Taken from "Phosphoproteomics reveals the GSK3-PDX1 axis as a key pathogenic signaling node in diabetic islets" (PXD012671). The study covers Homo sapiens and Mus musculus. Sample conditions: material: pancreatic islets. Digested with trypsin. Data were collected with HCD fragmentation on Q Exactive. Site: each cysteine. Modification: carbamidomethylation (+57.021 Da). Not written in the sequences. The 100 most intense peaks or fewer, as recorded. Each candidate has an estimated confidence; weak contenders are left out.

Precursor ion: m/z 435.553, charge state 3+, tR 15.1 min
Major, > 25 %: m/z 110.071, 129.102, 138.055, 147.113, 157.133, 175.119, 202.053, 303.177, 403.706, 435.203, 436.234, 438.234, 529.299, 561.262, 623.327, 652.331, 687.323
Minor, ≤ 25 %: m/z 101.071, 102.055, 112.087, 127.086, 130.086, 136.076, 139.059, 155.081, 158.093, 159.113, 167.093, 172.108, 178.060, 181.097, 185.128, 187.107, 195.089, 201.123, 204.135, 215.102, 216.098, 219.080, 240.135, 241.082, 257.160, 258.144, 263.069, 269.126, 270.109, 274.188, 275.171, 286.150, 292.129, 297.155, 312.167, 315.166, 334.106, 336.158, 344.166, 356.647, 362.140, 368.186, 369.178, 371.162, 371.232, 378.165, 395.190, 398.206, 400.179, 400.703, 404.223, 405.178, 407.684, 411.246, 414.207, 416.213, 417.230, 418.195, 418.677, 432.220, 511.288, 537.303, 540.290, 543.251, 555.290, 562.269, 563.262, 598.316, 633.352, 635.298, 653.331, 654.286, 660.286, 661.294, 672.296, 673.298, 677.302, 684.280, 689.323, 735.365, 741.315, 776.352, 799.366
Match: KGETLSQEEQR (prob. 99%)
Mods: none
Monoisotopic mass: 1303.6368 Da
Bond coverage: 8 of 10
Protein's organism: Homo sapiens
Observed mass: 1303.637 Da
Stretches of unproven order: K1-E3
Peaks accounted for: imm. Q 101.07, imm. E 102.06, imm. R-NH3 112.09, y1-NH3 158.09, y1 175.12, y2-NH3 286.15, b3-H2O 297.16, y2 303.18, b3 315.17, y5-H2O 2+ 336.16, b4-H2O 398.21, y3-H2O 414.21, b4 416.21, y3 432.22, b5-H2O 511.29, b5 529.30, y4-H2O 543.25, y4 561.26, y4 13C 562.27, b6-H2O 598.32, y5-NH3 672.30, y5-NH3 13C 673.30, y5 689.32, y6 776.35